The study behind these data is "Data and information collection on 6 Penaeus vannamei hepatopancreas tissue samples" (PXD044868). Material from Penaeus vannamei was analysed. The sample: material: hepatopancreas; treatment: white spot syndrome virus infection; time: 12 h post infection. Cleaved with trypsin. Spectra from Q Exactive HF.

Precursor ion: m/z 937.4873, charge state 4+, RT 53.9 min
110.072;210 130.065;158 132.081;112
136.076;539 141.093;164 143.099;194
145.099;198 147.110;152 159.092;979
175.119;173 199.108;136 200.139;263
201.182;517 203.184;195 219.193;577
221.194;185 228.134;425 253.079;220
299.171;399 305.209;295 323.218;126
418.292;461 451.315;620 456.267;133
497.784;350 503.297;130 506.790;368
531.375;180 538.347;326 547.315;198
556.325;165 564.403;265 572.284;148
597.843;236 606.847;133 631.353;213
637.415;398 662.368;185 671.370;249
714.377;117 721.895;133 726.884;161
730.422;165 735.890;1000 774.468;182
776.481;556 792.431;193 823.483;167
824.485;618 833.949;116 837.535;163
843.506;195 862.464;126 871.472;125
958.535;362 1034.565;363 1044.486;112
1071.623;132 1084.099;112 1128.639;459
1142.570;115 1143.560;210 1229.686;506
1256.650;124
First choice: NLAIC(+57.02)TVAETSYAWVGDDAMEIQK(+304.21)PDIK(+304.21)
Est. probability: 90%
Other possibilities: none
Chemical formula: C151[13C]14H264N40[15N]2O52S2
Precursor error: +1.2 ppm
Bonds covered: 8 of 27
Precursor neutral mass: 3745.920 Da
Order not fixed by the main ion series: N1-L2, I4-C5, T6-W14, G16-K24, P25-D26
Fragment ions: y1+ +K(+304.21) at 451.315; y2+ +I at 564.403; y4+ +PD at 776.481; y13++ at 1034.565; y14++ +V at 1084.099; b2+ +NL at 228.134; b3+ +A at 299.171; b5+ +IC(+57.02) at 572.284; a2+ at 200.139; immonium Y at 136.076; immonium W at 159.092